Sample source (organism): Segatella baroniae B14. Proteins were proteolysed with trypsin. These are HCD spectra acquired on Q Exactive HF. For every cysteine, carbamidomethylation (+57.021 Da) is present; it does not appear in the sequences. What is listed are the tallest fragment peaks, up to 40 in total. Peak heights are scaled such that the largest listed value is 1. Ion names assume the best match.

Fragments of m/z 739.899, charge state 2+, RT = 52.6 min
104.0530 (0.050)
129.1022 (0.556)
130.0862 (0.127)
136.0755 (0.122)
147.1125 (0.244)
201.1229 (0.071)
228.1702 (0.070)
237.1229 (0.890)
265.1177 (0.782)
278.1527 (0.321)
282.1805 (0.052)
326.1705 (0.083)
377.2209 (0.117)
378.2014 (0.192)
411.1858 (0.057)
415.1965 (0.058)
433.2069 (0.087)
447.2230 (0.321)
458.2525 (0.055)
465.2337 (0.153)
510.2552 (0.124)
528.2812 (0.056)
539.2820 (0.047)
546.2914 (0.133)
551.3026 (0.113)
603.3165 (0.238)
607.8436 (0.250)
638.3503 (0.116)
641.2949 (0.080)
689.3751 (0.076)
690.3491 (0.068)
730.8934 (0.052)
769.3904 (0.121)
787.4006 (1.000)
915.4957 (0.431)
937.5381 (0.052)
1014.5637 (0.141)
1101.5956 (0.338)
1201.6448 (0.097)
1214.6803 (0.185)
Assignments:
787.4006: y7
237.1229: a2
265.1177: b2
129.1022: y1-H2O
915.4957: y8
1101.5956: y10
278.1527: y2
447.2230: b4-H2O
607.8436: y11++
147.1125: y1
603.3165: y5
378.2014: b3
1214.6803: y11
465.2337: b4
1014.5637: y9
546.2914: b5-H2O
130.0862: y1-NH3
510.2552: int(PSPEV)
136.0755: imm Y
769.3904: y7-H2O
377.2209: y3
551.3026: y10++
1201.6448: b11
326.1705: int(PEV)
641.2949: int(PSPEVM)
689.3751: y12++
201.1229: int(LS)
228.1702: int(VK)
690.3491: y6
411.1858: int(PSPE)
458.2525: y8++
730.8934: parent-H2O++
104.0530: imm M
Likeliest peptide: TYLSVKPSPEVMK 99%
Elemental formula: C67H111N15O20S
Theoretical neutral mass: 1477.7851 Da
Bonds covered: 11 of 12
Source protein: Fructan beta-(2,6)-fructosidase (sacC, D8DUL1)
Position in protein: 442-454
Organism: Segatella baroniae
Peptide ends: one end was not made by the enzyme